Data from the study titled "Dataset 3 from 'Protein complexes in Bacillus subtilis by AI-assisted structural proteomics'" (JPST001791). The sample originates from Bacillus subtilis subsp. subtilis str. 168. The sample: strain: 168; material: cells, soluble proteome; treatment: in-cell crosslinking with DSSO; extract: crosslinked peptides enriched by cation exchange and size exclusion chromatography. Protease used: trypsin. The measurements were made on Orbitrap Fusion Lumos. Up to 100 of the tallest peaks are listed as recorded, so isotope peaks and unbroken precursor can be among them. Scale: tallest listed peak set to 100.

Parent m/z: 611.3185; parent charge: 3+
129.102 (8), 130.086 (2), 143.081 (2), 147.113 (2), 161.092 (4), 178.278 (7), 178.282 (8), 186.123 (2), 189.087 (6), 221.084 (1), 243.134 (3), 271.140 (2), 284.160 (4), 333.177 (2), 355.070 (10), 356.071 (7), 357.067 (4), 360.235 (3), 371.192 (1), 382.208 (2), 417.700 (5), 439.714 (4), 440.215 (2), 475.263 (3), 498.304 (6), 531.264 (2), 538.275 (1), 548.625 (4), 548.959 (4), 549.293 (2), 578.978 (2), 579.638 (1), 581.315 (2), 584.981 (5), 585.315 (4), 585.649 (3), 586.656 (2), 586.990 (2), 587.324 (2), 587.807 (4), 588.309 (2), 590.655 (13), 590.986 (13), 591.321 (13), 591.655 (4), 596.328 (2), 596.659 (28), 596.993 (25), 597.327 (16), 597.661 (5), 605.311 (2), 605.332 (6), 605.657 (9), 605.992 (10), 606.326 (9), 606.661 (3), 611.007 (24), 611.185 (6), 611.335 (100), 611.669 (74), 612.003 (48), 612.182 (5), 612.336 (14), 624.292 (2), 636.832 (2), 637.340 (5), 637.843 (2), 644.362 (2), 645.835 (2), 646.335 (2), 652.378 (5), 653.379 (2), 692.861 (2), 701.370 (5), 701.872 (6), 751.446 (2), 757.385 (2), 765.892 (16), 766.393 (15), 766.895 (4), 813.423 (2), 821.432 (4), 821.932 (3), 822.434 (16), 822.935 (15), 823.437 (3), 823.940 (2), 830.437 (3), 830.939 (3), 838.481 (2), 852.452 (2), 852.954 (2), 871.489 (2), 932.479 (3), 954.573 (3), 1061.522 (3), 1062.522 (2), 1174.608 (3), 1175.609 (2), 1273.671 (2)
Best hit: STIEQVLEETNIDGKR
Conf.: confident, 99%
Mods: none
Molecular formula: C76H130N22O30
Monoisotopic mass: 1830.9323 Da
Bond coverage: 9 of 15
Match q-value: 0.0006
Neutral mass: 1830.934 Da
Peak labels: 822.43 [y14++], 765.89 [y13++], 822.94 [y14++ isotope], 766.39 [y13++ isotope], 701.87 [y12++ isotope], 189.09 [b2+], 701.37 [y12++], 637.34 [y11++], 284.16 [b3-H2O+], 548.96 [y14+++ isotope], 548.63 [y14+++], 587.81 [y10++], 766.90 [y13++ 2nd isotope], 161.09 [a2+], 1061.52 [y9+], 360.24 [y3+], 823.44 [y14++ 2nd isotope], 1174.61 [y10+], 475.26 [y4+], 932.48 [y8+], 637.84 [y11++ isotope], 588.31 [y10++ isotope], 1175.61 [y10+ isotope], 692.86 [y12-NH3++], 605.31 [precursor-H2O+++], 757.39 [y13-NH3++], 1062.52 [y9+ isotope], 549.29 [y14+++ 2nd isotope], 531.26 [y9++], 1273.67 [y11+], 813.42 [y14-H2O++], 823.94 [y14++ 3rd isotope], 371.19 [IEQ internal]